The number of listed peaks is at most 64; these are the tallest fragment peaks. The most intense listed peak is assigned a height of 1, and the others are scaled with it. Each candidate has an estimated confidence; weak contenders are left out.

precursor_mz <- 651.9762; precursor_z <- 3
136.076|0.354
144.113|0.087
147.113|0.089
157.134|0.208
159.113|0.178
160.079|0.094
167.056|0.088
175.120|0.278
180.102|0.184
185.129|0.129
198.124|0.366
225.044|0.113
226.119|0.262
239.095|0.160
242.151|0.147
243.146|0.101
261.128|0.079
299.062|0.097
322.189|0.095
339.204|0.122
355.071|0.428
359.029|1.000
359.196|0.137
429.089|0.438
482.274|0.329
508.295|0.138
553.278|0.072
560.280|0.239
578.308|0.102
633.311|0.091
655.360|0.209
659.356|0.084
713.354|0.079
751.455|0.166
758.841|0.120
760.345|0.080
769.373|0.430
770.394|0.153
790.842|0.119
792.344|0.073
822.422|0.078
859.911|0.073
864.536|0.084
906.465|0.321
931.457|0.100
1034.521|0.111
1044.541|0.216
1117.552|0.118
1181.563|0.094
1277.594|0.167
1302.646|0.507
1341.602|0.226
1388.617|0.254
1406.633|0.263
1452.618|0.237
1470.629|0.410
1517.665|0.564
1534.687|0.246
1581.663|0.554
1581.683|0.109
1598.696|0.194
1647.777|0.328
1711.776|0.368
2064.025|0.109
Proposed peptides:
#1 K(carb)ALQEC(cam)M(ox)QHNFSVFR (fairly high, 85%)
#2 (carb)-KALQEC(cam)M(ox)QHNFSVFR (very low, 5%)
Positional isomers that this scan does not fully resolve.
Elemental formula: C83H128N26O25S2 | Monoisotopic mass: 1952.8985 Da | Precursor mass error: +4.2 ppm | Explained intensity: 38% | Order not fixed by the main ion series: K1-A2, H9-N10, S12-V13
Peak assignments (best match): 144.113 a1, 175.120 y1, 226.119 b2-NH3, 243.146 b2, 322.189 y2, 339.204 b3-NH3, 508.295 y4, 655.360 y5, 790.842 y12-H2O++, 906.465 y7, 1034.521 y8, 1117.552 y9-CH4SO, 1181.563 y9, 1277.594 y10-CH4SO, 1341.602 y10, 1406.633 y11-CH4SO, 1452.618 y11-H2O, 1470.629 y11, 1534.687 y12-CH4SO, 1581.663 y12-NH3, 1598.696 y12, 1647.777 y13-CH4SO, 1711.776 y13

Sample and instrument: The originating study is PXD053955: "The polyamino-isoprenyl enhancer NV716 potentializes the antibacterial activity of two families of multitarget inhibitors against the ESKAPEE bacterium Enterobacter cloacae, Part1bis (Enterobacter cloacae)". Taxonomy: Enterobacter cloacae. The sample: strain: ATCC 23355; material: cell lysate; extract: streptavidin enrichment of click-labelled proteins. The peptides come from proteins digested with trypsin. Source instrument: Q Exactive Plus. The software merged each recognised isotope cluster into one peak at charge 1.